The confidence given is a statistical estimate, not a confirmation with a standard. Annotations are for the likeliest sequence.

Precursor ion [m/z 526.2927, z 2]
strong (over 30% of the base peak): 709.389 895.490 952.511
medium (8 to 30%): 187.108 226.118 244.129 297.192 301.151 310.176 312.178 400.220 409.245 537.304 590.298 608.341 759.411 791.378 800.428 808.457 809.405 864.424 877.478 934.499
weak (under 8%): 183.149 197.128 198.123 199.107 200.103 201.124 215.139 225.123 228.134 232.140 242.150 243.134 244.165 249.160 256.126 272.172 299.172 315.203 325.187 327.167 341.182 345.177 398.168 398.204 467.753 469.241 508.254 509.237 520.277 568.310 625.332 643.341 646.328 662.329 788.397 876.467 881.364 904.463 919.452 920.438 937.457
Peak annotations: [(187.11, "internal SV"), (200.10, "internal AQ"), (201.12, "internal VT"), (226.12, "b3-H2O"), (228.13, "internal QV"), (244.13, "b3"), (299.17, "internal AQV"), (301.15, "internal TAQ"), (310.18, "y2"), (325.19, "b4-H2O"), (345.18, "internal GSVT"), (400.22, "internal VTAQ"), (409.25, "y3"), (467.75, "y9-H2O++"), (520.28, "y4-NH3"), (537.30, "y4"), (608.34, "y5"), (625.33, "b7-H2O"), (643.34, "b7"), (709.39, "y6"), (808.46, "y7"), (877.48, "y8-H2O"), (895.49, "y8"), (934.50, "y9-H2O"), (952.51, "y9")]
Possible identities:
1. VGSVTAQVYK (confidence 0.99)
Elemental formula: C47H78N12O15
Calculated monoisotopic mass: 1050.5710 Da
Precursor error: -0.1 ppm
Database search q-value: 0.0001
Protein: DNA-directed RNA polymerase III subunit RPC3 (RPC82, P32349)
Location: 304-313
Protein's organism: Saccharomyces cerevisiae
Stretches of unproven order: Y9-K10

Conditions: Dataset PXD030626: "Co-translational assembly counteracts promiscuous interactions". Taxon: Saccharomyces cerevisiae. Enzyme used for proteolysis: trypsin. Spectra from Orbitrap Fusion Lumos. Multiply charged fragments may be listed at their singly charged m/z, since the data were charge-deconvoluted.